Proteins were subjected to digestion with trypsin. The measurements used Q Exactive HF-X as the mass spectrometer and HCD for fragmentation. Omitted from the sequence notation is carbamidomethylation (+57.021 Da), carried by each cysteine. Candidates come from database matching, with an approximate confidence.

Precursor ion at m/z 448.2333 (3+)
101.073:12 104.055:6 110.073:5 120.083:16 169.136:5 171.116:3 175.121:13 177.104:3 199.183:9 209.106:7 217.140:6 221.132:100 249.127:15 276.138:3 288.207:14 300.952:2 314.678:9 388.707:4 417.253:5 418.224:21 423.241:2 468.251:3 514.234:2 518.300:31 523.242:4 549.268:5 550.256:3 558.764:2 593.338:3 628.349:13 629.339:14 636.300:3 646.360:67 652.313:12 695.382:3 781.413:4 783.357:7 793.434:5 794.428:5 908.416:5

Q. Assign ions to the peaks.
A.
104.055 → M immonium
110.073 → H immonium
175.121 → y(1)
199.183 → a(2)
388.707 → b(8)-H2O++
418.224 → y(3)
514.234 → y(9)-H2O++
523.242 → y(9)++
549.268 → y(4)
558.764 → y(10)++
636.300 → y(5)
794.428 → b(8)
908.416 → y(8)

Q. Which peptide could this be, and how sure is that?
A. LIAHSANSMGWR (prob. 99%)

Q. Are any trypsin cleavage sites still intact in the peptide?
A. It has none.